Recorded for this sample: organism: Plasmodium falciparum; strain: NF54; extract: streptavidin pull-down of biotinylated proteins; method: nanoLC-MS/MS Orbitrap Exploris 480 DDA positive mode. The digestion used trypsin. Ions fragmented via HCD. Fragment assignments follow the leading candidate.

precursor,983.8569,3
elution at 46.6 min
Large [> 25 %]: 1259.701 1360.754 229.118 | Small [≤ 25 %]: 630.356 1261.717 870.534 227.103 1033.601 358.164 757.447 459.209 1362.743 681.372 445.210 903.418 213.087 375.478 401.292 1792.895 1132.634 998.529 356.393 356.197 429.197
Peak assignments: 401.292 y3+ +LLR, 757.447 y6+ +NLE, 870.534 y7+ +I, 1033.601 y8+ +Y, 1259.701 y10+ +PE, 630.356 y10++, 1360.754 y11+ +T, 229.118 b2+ +DI, 358.164 b3+ +E, 459.209 b4+ +T, 903.418 b8-H2O+, 227.103 internal-PE, 429.197 internal-ETPT
Leading candidate: DIETPTYTILTNNITPEYINLELLR, probable, 90%
Monoisotopic mass: 2948.5383 Da
Matched intensity: 75%
Cleavages seen: 9 of 24
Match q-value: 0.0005
Observed mass: 2948.549 Da